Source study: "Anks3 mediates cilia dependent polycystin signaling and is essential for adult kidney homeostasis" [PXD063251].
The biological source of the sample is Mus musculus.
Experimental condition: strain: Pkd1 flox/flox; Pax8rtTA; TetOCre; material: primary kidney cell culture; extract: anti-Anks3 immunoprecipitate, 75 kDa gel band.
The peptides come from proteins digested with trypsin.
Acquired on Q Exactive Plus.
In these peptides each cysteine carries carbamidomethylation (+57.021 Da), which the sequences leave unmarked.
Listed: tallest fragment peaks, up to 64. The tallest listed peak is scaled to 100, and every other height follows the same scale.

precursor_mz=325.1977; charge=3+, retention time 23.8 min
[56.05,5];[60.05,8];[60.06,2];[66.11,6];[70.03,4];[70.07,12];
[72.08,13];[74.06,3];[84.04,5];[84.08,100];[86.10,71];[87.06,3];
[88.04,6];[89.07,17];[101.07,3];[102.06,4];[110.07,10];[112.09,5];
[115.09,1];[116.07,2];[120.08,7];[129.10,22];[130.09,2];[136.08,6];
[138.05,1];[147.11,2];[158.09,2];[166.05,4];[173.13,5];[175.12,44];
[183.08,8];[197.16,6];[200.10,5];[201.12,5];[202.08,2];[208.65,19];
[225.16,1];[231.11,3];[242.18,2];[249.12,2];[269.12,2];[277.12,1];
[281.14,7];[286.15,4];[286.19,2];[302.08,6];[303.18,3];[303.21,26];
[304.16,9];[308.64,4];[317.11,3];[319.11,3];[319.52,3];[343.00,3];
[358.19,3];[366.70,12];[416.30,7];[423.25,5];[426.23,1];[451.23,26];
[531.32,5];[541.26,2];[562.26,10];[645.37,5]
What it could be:
1. KLSNDLKR	99%
PTMs: none
Elemental formula: C41H76N14O13
Monoisotopic mass: 972.5716 Da
Explained intensity: 58%
Bond coverage: 7 of 7
Taxon: Mus musculus
Fragment assignments: 175.12 is y1; 303.21 is y2; 416.30 is y3; 208.65 is y3(2+); 531.32 is y4; 645.37 is y5; 366.70 is y6(2+); 423.25 is y7(2+); 242.18 is b2; 158.09 is y1-17; 286.19 is y2-17; 358.19 is y6-17(2+); 225.16 is b2-17; 426.23 is b4-17; 541.26 is b5-17; 319.52 is precursor-17(3+); 317.11 is int(SND); 60.05 is imm S; 84.08 is imm K-17; 86.10 is imm L/I; 87.06 is imm N; 88.04 is imm D; 112.09 is imm R-17